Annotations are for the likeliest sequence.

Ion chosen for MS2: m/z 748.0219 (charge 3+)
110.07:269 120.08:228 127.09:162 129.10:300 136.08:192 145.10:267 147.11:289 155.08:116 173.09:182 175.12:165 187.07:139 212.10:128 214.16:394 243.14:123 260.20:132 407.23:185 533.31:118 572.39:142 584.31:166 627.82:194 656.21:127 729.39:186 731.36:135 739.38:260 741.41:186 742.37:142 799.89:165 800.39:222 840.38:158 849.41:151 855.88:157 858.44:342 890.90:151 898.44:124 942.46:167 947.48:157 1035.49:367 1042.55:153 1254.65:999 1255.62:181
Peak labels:
  110.07 H immonium
  120.08 F immonium
  129.10 y1-H2O
  145.10 a2
  147.11 y1
  155.08 b2-H2O
  173.09 b2
  212.10 b3-H2O
  260.20 y2
  533.31 y5
  584.31 y11-H2O 2+
  731.36 y13 2+
  799.89 y14 2+
  800.39 y14 2+ isotope
  849.41 y15 2+
  890.90 b17 2+
  942.46 y17 2+
  947.48 y9
  1035.49 y19 2+
Best candidate: ATGEADVHFETHEDAVAAMLK, 0.99
PTMs: none; Calculated monoisotopic mass: 2241.0372 Da; Precursor mass error: +3.0 ppm; Cleavages seen: 10 of 20; Protein: G-rich sequence factor 1 (GRSF1, Q12849); Residues: 439-459; Residues whose order the peaks leave open: A1-T2, G3-E4, A5-D6, F9-H12, E13-V16, A18-M19

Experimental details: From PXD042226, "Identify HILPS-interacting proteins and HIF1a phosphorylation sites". Species sampled: Homo sapiens. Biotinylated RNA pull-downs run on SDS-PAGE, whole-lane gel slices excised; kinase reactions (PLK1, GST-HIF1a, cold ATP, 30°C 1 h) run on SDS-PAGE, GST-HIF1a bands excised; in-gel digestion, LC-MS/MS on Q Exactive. Sample details: material: RNA pull-down eluate; treatment: bait: biotinylated sense HILPS RNA. The digestion used trypsin. Instrument: Q Exactive; fragmentation: HCD.